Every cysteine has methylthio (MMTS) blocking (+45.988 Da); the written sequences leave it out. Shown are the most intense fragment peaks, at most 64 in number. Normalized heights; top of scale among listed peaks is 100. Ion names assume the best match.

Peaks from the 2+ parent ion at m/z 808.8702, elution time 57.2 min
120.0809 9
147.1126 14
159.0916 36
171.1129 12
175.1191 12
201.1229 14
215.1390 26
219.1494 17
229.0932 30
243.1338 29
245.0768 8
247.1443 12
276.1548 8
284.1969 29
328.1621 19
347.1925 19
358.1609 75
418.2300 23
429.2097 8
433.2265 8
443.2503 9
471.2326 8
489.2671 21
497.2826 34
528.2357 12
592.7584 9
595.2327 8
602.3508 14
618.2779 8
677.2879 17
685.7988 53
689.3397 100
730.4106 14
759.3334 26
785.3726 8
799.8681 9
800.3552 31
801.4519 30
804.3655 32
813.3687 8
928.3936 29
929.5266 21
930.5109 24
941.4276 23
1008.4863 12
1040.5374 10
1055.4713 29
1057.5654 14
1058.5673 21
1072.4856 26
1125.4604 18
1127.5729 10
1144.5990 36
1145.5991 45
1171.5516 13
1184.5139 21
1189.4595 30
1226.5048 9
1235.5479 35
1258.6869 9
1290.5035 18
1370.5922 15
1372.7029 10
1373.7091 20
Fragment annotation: 120.0809 (Imm-F) | 159.0916 (Imm-W) | 175.1191 (y1+) | 219.1494 (a2+) | 247.1443 (b2+) | 433.2265 (b3+) | 528.2357 (y9++) | 592.7584 (y10++) | 677.2879 (y11-NH3++) | 685.7988 (y11++) | 689.3397 (y6+) | 759.3334 (y12++) | 785.3726 (a6+) | 799.8681 (prec-H2O++) | 800.3552 (prec-NH3++) | 804.3655 (y7+) | 813.3687 (b6+) | 928.3936 (b7+) | 941.4276 (y8+) | 1055.4713 (y9+) | 1184.5139 (y10+) | 1370.5922 (y11+)
Putative IDs: {"VFWENHDPTQGMR": "very high"}
Elemental formula: C71H101N21O21S
Monoisotopic mass: 1615.7202 Da
Mass error: +3.5 ppm
Share of listed intensity explained: 38%
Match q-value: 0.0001
Protein's organism: Rattus norvegicus
Measured neutral mass: 1615.726 Da
Looks chimeric with: IEDLSQQAQLAAAEK (2+, m/z 807.92): 147.1126 (y1+) | 243.1338 (b2+) | 276.1548 (y2+) | 347.1925 (y3+) | 358.1609 (b3+) | 418.2300 (y4+) | 489.2671 (y5+) | 602.3508 (y6+) | 730.4106 (y7+) | 801.4519 (y8+) | 1057.5654 (y10+) | 1144.5990 (y11+) | 1372.7029 (y13+)

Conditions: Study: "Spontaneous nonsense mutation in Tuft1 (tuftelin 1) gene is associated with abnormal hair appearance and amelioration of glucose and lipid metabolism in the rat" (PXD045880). The sample was obtained from Rattus norvegicus. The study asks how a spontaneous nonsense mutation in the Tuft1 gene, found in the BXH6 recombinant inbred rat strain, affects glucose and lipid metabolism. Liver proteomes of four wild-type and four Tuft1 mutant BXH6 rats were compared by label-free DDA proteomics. Conditions of this sample: strain: BXH6 recombinant inbred; material: liver; genotype: wild type. Protease: trypsin. Spectra were recorded on Orbitrap Exploris 480 using HCD fragmentation.